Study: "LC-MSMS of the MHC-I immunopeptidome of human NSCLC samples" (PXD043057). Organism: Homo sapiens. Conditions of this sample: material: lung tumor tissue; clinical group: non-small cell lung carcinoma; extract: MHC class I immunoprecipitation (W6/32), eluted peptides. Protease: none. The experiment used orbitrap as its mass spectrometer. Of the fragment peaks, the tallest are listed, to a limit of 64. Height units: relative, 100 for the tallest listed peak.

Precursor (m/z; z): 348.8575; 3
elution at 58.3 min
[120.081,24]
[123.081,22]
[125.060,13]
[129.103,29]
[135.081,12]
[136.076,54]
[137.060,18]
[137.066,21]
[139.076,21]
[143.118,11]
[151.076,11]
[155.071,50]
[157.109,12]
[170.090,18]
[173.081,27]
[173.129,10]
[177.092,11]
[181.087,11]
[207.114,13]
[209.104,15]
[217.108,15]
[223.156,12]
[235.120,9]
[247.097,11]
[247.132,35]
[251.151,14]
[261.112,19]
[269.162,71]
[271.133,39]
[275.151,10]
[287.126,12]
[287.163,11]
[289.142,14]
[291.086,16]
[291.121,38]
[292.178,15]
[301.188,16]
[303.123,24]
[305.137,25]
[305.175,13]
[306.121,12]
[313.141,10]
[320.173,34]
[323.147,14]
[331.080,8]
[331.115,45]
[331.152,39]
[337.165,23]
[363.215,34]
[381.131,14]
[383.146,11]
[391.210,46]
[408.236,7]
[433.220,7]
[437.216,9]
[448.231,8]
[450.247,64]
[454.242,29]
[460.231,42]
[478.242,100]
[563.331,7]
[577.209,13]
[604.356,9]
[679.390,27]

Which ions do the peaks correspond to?
136.076,Y immonium
251.151,y2-H2O
269.162,y2
287.163,b5-H2O²⁺
292.178,a2
320.173,b2
323.147,internal NAH
363.215,a3
391.210,b3
437.216,y4-NH3
448.231,b8-H2O²⁺
450.247,a4
454.242,y4
460.231,b4-H2O
478.242,b4

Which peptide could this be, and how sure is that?
RYASINAHL, probability 99%

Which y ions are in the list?
y2 and y4.

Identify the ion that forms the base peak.
m/z 478.242 corresponds to b4, i.e. the first 4 residues (RYAS), charge 1+.

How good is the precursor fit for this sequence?
m/z calculated: 348.8577. Resulting error: -0.5 ppm.

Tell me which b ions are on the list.
b2, b3 and b4.